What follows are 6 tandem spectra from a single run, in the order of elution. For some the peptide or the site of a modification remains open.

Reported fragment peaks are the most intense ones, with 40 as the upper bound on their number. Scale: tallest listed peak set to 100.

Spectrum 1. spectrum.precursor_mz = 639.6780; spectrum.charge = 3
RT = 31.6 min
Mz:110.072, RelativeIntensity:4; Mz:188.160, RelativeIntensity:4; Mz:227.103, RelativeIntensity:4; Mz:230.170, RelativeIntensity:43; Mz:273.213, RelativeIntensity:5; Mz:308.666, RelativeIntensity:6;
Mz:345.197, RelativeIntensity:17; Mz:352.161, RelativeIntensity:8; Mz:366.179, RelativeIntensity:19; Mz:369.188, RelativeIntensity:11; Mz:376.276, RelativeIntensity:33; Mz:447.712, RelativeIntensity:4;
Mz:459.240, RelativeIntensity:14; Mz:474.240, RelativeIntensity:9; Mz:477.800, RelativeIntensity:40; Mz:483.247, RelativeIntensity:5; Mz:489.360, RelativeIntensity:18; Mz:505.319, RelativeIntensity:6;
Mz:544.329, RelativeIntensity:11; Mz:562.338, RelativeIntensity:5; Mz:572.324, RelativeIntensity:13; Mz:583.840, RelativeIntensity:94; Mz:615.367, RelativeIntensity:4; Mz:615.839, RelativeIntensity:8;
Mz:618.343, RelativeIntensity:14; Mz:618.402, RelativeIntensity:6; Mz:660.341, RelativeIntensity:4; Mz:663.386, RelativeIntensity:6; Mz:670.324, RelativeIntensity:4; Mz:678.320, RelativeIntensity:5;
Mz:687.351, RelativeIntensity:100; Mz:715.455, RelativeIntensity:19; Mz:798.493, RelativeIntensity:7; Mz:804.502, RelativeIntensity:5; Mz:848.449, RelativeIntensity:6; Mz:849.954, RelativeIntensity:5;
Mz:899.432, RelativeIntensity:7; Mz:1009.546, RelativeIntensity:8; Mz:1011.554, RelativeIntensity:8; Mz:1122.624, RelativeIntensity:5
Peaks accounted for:
227.10 int. PE
230.17 intact tag
345.20 b1
369.19 int. PDR
376.28 y1
459.24 b2
489.36 y2
544.33 a3
572.32 b3
583.84 y8-CH4SO++
615.84 y8++
618.34 precursor-CH4SO+++
618.40 y3
670.32 b4-NH3
687.35 b4
715.46 y4
798.49 y5-CH4SO
899.43 b6
Rank 1: [TMT6plex]-N[Deamidated]NLDPDRM[Oxidation]PEIK[TMT6plex]
Match confidence: 95%
Close rivals: none found
Chemical formula: C76[13C]8H139N19[15N]2O27S; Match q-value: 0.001; Protein: Ecto-ADP-ribosyltransferase 3 (Art3, Q8R2G4); Protein positions: 294-305

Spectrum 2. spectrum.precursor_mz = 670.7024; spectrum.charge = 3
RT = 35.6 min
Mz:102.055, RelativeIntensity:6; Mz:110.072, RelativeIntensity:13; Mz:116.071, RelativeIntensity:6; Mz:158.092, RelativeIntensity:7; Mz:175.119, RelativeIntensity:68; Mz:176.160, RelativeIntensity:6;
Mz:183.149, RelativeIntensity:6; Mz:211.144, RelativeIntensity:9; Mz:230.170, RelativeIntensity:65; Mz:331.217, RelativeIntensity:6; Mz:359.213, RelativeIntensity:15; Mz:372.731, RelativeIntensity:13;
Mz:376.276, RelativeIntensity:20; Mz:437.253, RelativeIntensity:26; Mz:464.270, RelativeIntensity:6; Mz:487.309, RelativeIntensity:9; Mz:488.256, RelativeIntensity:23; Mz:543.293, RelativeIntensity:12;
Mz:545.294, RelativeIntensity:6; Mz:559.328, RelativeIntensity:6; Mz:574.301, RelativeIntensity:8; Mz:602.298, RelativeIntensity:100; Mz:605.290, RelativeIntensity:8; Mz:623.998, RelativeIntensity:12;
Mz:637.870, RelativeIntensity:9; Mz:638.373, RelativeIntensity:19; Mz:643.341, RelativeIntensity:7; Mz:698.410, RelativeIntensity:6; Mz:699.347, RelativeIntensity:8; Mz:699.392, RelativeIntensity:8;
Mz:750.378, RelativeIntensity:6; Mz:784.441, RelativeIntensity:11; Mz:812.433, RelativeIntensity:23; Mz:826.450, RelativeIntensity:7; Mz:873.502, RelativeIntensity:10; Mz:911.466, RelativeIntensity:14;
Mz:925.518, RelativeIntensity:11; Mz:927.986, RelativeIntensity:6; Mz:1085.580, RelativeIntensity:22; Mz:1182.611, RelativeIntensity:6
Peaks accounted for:
102.06 immonium E
158.09 y1-NH3
175.12 y1
183.15 int. PL-CO
211.14 int. PL
230.17 intact tag
331.22 a1
359.21 b1
372.73 y4++
437.25 y5++
487.31 int. EK[TMT6plex]
488.26 b2
543.29 y7++
574.30 a3
602.30 b3
699.35 b4
699.39 int. PDEK[TMT6plex]
784.44 a5
812.43 b5
826.45 y12++
873.50 y5
911.47 int. PDEK[TMT6plex]PD
925.52 b6
1085.58 y7
Rank 1: [TMT6plex]-EENPLLPDEK[TMT6plex]PDR
Match confidence: 99%
Close rivals: none found
Chemical formula: C82[13C]8H146N20[15N]2O29; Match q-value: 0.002; Protein: Ecto-ADP-ribosyltransferase 3 (Art3, Q8R2G4); Protein positions: 310-322; Cleavage: one end was not made by the enzyme

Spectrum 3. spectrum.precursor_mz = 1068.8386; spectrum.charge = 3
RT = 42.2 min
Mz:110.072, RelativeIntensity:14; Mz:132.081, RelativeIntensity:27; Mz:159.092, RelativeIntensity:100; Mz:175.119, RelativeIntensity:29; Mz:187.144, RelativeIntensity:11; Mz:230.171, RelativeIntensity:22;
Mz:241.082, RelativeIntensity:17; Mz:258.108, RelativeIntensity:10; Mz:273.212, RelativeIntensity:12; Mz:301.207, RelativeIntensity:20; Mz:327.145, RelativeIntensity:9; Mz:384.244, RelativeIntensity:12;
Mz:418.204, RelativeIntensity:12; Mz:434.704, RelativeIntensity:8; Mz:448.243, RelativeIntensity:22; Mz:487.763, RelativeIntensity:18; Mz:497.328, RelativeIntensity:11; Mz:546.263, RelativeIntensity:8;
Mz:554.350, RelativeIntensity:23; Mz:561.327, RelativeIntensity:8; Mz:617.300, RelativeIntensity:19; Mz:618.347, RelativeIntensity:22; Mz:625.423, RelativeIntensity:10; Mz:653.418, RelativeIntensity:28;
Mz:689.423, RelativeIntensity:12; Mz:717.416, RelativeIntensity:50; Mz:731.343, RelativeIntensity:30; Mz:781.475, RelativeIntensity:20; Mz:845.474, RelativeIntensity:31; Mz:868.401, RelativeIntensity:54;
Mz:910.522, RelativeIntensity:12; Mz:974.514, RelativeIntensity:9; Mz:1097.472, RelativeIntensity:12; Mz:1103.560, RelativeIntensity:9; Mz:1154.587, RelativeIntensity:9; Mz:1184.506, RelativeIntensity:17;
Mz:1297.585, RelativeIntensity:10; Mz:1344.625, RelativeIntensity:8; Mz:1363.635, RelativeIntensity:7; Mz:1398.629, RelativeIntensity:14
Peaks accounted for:
110.07 immonium H
159.09 immonium W
175.12 y1
230.17 intact tag
258.11 int. QE
273.21 a1
301.21 b1
384.24 b2-CH4SO
418.20 y3
434.70 y7++
448.24 b2
497.33 b3-CH4SO
546.26 y4
554.35 b4-CH4SO
561.33 b3
617.30 y5
618.35 b4
653.42 b5-CH4SO
689.42 a5
717.42 b5
731.34 y6
781.48 b6-CH4SO
845.47 b6
868.40 y7
910.52 b7-CH4SO
974.51 b7
1097.47 y9
1103.56 b8
1154.59 b9-CH4SO
1184.51 y10
1297.59 y11
1344.63 b11-H2O
1398.63 y12
Rank 1: [TMT6plex]-AM[Oxidation]LGVQEEDGSWSAVTLSNDHNAQNER selected as M+1
Match confidence: 99%
Close rivals: none found
Chemical formula: C129[13C]4H208N39[15N]O50S; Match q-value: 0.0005; Protein: [Pyruvate dehydrogenase [acetyl-transferring]]-phosphatase 1, mitochondrial (Pdp1, Q3UV70); Protein positions: 294-320

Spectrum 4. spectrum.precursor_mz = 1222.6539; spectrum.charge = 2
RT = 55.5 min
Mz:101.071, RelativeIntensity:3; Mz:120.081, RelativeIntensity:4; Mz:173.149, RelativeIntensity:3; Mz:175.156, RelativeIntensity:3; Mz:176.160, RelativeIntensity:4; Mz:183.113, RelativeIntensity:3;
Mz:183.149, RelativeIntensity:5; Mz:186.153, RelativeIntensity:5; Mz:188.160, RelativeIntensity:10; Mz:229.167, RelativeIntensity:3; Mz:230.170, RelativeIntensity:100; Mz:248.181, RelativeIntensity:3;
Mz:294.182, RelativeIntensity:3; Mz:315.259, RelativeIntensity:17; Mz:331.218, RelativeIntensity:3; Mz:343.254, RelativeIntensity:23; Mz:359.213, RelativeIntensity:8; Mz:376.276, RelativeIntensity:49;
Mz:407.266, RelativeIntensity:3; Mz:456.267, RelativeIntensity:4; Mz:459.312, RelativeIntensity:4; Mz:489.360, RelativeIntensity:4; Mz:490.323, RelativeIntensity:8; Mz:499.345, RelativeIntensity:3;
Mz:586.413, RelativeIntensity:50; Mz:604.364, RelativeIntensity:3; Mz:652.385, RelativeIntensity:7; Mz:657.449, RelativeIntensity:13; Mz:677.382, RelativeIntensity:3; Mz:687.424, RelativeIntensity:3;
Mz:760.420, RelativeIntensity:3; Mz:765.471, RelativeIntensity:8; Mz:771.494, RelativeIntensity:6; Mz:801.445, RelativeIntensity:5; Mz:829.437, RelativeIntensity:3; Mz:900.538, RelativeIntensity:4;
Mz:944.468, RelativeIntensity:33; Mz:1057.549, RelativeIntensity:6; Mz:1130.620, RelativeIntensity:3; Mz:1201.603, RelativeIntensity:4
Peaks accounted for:
120.08 immonium F
230.17 intact tag
315.26 a1
343.25 b1
376.28 y1
489.36 y2
490.32 b2
586.41 y3
604.36 b3
657.45 y4
771.49 y5
801.45 a6
829.44 b6
900.54 y6
944.47 b7
1057.55 b8
1130.62 y8
1201.60 b10
Rank 1: [TMT6plex]-IFNN[Ammonia-loss]GADLSGITEENAPLK[TMT6plex]
Match confidence: 70%
Close rivals: none found

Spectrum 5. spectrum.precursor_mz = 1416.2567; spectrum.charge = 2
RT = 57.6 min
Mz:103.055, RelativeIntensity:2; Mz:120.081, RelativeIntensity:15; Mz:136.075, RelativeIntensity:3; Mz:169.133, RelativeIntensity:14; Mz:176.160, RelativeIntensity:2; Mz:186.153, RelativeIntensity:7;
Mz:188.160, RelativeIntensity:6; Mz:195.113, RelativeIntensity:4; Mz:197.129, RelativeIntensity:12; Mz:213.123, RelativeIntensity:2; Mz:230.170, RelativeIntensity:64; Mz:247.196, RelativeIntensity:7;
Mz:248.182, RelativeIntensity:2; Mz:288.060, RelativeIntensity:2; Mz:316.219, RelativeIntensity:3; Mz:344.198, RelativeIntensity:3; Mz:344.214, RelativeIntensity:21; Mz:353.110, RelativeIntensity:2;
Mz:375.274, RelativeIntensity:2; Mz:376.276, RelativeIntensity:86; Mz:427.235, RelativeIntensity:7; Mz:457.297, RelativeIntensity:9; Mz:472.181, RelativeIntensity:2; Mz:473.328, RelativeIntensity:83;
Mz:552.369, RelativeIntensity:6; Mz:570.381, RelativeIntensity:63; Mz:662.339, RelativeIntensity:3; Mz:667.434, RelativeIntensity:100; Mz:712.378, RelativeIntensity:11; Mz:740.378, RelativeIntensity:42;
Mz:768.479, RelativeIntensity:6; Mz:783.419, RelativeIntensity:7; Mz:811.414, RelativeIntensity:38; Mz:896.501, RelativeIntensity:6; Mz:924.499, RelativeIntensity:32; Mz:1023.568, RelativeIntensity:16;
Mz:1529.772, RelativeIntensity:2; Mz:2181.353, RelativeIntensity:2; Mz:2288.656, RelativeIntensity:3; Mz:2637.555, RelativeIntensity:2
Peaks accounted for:
120.08 immonium F
136.08 immonium Y
169.13 int. PV-CO
195.11 int. PP
197.13 int. PV
230.17 intact tag
316.22 a1
344.20 int. PVF
344.21 b1
376.28 y1
457.30 b2
473.33 y2
552.37 y3-H2O
570.38 y3
667.43 y4
712.38 a5
740.38 b5
768.48 y5
783.42 a6
811.41 b6
896.50 a7
924.50 b7
1023.57 b8
Rank 1: [TMT6plex]-NID[Dehydrated]GEALVGNESFYPVFTPPPK[TMT6plex]
Match confidence: 75%
Close rivals: [TMT6plex]-NIDGE[Dehydrated]ALVGNESFYPVFTPPPK[TMT6plex] (15%)
The fragments leave the site open.
Protein: AMP deaminase 1 (Ampd1, Q3V1D3); Protein positions: 166-187

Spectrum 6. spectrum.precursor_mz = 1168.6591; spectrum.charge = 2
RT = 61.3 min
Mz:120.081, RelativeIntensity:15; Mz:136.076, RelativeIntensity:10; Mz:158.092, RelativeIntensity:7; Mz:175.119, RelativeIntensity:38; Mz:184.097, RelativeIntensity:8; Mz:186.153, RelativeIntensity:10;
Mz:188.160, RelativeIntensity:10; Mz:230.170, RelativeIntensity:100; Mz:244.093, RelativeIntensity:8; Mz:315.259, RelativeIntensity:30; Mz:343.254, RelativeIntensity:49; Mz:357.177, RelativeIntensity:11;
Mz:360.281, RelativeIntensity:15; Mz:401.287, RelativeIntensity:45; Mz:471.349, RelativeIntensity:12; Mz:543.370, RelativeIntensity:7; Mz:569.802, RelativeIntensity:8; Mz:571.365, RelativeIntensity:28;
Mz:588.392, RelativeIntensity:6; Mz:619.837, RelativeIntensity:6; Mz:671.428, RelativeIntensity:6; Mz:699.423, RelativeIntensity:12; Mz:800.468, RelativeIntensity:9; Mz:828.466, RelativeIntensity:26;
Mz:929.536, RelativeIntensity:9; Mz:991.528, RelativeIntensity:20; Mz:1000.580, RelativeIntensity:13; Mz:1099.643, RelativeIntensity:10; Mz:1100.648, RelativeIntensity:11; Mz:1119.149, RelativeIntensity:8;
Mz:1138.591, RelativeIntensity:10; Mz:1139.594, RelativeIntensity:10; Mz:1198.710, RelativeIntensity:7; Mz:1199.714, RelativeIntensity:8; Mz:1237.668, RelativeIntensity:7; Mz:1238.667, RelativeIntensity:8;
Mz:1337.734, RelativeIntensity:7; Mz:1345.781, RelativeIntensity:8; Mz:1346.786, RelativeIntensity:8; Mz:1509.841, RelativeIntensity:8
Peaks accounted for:
120.08 immonium F
136.08 immonium Y
158.09 y1-NH3
175.12 y1
230.17 intact tag
244.09 int. QD
315.26 a1
343.25 b1
357.18 int. K[Succinyl]Q
401.29 y3
543.37 a2
571.37 b2
671.43 a3
699.42 b3
800.47 a4
828.47 b4
929.54 y8
991.53 b5
1000.58 y9
1099.64 y10
1100.65 y10 iso1
1138.59 b6
1139.59 b6 iso1
1198.71 y11
1199.71 y11 iso1
1237.67 b7
1238.67 b7 iso1
1345.78 y12
1346.79 y12 iso1
Rank 1: [TMT6plex]-LK[Succinyl]QEYFVVAATLQDIIR
Match confidence: 90%
Close rivals: none found
Chemical formula: C105[13C]4H175N24[15N]O31; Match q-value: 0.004

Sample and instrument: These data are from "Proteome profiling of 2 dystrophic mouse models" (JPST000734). Origin (species): Mus musculus. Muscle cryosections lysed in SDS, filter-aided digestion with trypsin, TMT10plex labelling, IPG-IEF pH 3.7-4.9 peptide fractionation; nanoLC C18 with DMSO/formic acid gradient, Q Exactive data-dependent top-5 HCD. Recorded for this sample: strain: C57BL/6 background; material: tibialis anterior muscle; health: mixed: healthy and Duchenne muscular dystrophy models; time: 80 weeks of age; multiplexed genotypes: wild type, mdx, mdx52 (3 mice each); fraction: IEF fraction 26. Digest: trypsin. Mass spectrometer Q Exactive, fragmentation HCD.